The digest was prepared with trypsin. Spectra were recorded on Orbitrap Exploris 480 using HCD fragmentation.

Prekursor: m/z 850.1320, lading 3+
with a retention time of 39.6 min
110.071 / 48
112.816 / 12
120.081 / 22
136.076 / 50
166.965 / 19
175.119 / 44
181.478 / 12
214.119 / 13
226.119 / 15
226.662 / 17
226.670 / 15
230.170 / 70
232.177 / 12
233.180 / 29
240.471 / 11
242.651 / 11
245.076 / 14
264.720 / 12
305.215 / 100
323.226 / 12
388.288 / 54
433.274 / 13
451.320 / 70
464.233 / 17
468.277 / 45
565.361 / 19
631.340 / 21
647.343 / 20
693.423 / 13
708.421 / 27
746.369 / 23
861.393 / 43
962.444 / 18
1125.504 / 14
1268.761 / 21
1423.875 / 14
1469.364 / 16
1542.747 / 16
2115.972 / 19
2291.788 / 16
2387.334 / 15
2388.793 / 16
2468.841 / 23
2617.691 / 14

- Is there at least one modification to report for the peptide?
  Yes (a TMTpro tag on the N-terminus, a TMTpro tag on K10 and a TMTpro tag on K13).

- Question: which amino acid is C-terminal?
  Lysine, K.

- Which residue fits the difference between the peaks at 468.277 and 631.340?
  The gap comes to 163.063. The residue that fits is tyrosine (Y), residue mass 163.063.

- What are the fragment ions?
  cleaved tag (305.215), y1 (451.320), immonium Y (136.076), b1 (468.277), b4 (861.393), y3 (708.421), b3 (746.369), b2 (631.340), b5 (962.444), y7 (1423.875), b6 (1125.504)

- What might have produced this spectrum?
  [TMTpro]-YYDDTYPSVK[TMTpro]EQK[TMTpro]
Confidence: 99%

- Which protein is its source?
  Coatomer subunit zeta-1 (COPZ1, P61923), residues 30 to 42.

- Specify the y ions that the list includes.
  y1, y3 and y7.

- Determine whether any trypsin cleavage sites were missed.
  1 missed: after K10.

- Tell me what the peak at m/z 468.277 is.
  m/z 468.277 = b1; the first residue (Y), charge 1+.